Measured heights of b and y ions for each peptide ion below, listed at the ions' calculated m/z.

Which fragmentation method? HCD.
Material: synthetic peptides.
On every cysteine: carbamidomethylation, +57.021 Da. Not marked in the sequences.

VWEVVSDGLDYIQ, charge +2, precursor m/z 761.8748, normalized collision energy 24
  147.0764   999 "y1"
  260.1605   178 "y2"
  286.1550   111 "b2"
  415.1976   151 "b3"
  514.2660   118 "b4"
  613.3344   117 "b5"
  910.4153   79 "y8"
  985.4989   59 "b9"
  1009.4836   40 "y9"
  1100.5259   122 "b10"
  1263.5892   165 "b11"
  1376.6732   174 "b12"

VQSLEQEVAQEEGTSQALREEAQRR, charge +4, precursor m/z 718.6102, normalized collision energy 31
  175.1190   109 "y1"
  228.1343   351 "b2"
  265.6615   22 "y4++"
  315.1663   88 "b3"
  330.1828   31 "y5++"
  529.2967   61 "y8++"
  530.3157   17 "y4"
  557.2930   12 "b5"
  587.2943   52 "y15+++"
  629.9804   34 "y16+++"
  653.6595   109 "y17+++"
  672.3605   28 "y11++"
  685.3515   33 "b6"
  686.6823   123 "y18+++"
  722.8844   24 "y12++"
  729.6965   122 "y19+++"
  751.3951   93 "y13++"
  772.3827   114 "y20+++"
  814.3941   22 "b7"
  815.3969   250 "y21+++"
  815.9164   80 "y14++"
  853.0916   138 "y22+++"
  880.4377   104 "y15++"
  882.1022   999 "y23+++"
  913.4625   41 "b8"
  924.7884   51 "y24+++"
  944.4670   80 "y16++"
  979.9856   135 "y17++"
  1029.5198   86 "y18++"
  1094.0410   40 "y19++"
  1222.5917   22 "y21++"

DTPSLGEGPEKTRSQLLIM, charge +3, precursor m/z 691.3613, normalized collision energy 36
  150.0583   999 "y1"
  217.0819   495 "b2"
  263.1424   503 "y2"
  401.1667   69 "b4"
  514.2507   29 "b5"
  684.8413   168 "b13++"
  779.9165   101 "y14++"
  792.3867   82 "b15++"
  836.4586   79 "y15++"
  848.9286   146 "b16++"
  860.5023   33 "y7"
  879.9745   124 "y16++"
  905.4707   140 "b17++"
  928.5009   393 "y17++"
  961.5499   40 "y8"
  962.0128   31 "b18++"
  1372.7617   29 "y12"

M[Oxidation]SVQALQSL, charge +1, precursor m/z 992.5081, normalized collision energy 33
  132.1019   49 "y1"
  219.1339   20 "y2"
  235.0747   719 "b2"
  334.1431   999 "b3"
  347.1925   100 "y3"
  460.2766   30 "y4"
  462.2017   455 "b4"
  533.2388   674 "b5"
  646.3229   213 "b6"
  659.3723   46 "y6"
  774.3815   48 "b7"

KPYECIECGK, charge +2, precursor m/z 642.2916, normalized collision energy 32
  147.1128   138 "y1"
  204.1343   255 "y2"
  226.1550   222 "b2"
  364.1649   484 "y3"
  389.2183   59 "b3"
  396.1915   9 "b6++"
  493.2075   263 "y4"
  518.2609   44 "b4"
  529.7177   13 "y8++"
  569.2388   30 "b9++"
  578.2441   606 "y9++"
  606.2916   113 "y5"
  678.2916   65 "b5"
  766.3222   297 "y6"
  791.3756   93 "b6"
  895.3648   457 "y7"
  920.4182   191 "b7"
  1058.4281   570 "y8"
  1080.4489   56 "b8"
  1137.4703   96 "b9"
  1155.4810   999 "y9"

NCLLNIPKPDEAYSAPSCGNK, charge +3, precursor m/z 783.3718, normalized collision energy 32
  131.0815   12 "y2++"
  147.1128   54 "y1"
  261.1557   36 "y2"
  275.0808   636 "b2"
  318.1772   81 "y3"
  331.6500   183 "y6++"
  367.1685   33 "y7++"
  388.1649   214 "b3"
  478.2079   108 "y4"
  501.2490   132 "b4"
  565.2399   111 "y5"
  615.2919   57 "b5"
  662.2927   999 "y6"
  683.3452   45 "b12++"
  698.2959   134 "y13++"
  728.3760   127 "b6"
  733.3298   242 "y7"
  762.3434   83 "y14++"
  810.8698   393 "y15++"
  820.3618   406 "y8"
  867.4118   58 "y16++"
  924.4332   104 "y17++"
  980.9753   123 "y18++"
  983.4251   166 "y9"
  1037.5173   50 "y19++"
  1054.4623   74 "y10"
  1183.5048   32 "y11"
  1298.5317   26 "y12"
  1365.6831   39 "b12"
  1395.5845   310 "y13"
  1620.7323   62 "y15"

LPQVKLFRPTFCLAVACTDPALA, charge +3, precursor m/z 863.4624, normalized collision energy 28
  203.1390   246 "y2"
  211.1441   78 "b2"
  339.2027   74 "b3"
  371.2289   316 "y4"
  438.2711   112 "b4"
  566.3661   29 "b5"
  679.4501   57 "b6"
  744.4132   67 "b12++"
  800.9553   142 "b13++"
  826.5186   35 "b7"
  836.4738   609 "b14++"
  886.0080   717 "b15++"
  921.5266   525 "b16++"
  982.6196   76 "b8"
  1052.0657   83 "b18++"
  1101.5609   118 "y11"
  1109.5792   999 "b19++"
  1193.6241   195 "b21++"

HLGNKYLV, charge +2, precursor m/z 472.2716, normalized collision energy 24
  231.1703   274 "y2"
  251.1503   527 "b2"
  308.1717   20 "b3"
  357.1901   216 "b6++"
  394.2336   36 "y3"
  413.7321   999 "b7++"
  422.2146   41 "b4"
  550.3096   228 "b5"
  693.3930   493 "y6"
  713.3729   197 "b6"
  806.4771   196 "y7"
  826.4570   49 "b7"

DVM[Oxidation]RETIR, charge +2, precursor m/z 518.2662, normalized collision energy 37
  175.1190   999 "y1"
  215.1026   266 "b2"
  288.2030   103 "y2"
  337.7008   93 "y5++"
  389.2507   168 "y3"
  460.7527   273 "y7++"
  748.3294   138 "b6"